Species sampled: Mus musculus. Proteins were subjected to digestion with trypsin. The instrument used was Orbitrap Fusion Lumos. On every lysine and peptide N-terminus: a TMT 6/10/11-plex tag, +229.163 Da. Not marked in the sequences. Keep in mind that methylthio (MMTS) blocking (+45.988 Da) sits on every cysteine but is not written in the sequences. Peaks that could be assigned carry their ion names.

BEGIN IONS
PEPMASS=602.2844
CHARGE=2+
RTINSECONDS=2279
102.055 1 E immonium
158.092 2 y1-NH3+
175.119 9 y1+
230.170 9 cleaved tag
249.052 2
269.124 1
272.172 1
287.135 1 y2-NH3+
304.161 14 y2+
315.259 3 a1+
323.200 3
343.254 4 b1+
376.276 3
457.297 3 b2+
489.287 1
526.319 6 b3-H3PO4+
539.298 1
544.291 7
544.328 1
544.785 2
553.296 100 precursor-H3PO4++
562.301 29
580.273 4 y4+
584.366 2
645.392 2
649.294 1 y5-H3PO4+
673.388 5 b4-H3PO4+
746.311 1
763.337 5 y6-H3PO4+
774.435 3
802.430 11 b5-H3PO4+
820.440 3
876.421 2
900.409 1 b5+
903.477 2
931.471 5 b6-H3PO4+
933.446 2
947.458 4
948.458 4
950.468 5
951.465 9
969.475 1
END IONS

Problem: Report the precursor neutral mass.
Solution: Applying (m/z − 1.00728) × 2 yields 1202.554 Da.

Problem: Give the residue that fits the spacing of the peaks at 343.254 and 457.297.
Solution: A residue mass of 114.043, that of asparagine (N), matches the observed gap of 114.043.

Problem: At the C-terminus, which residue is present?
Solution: Arginine, symbol R.

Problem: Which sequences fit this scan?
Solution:
#1 INS[+79.9663]FEER (99%)

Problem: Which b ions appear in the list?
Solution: b1, b2 and b5.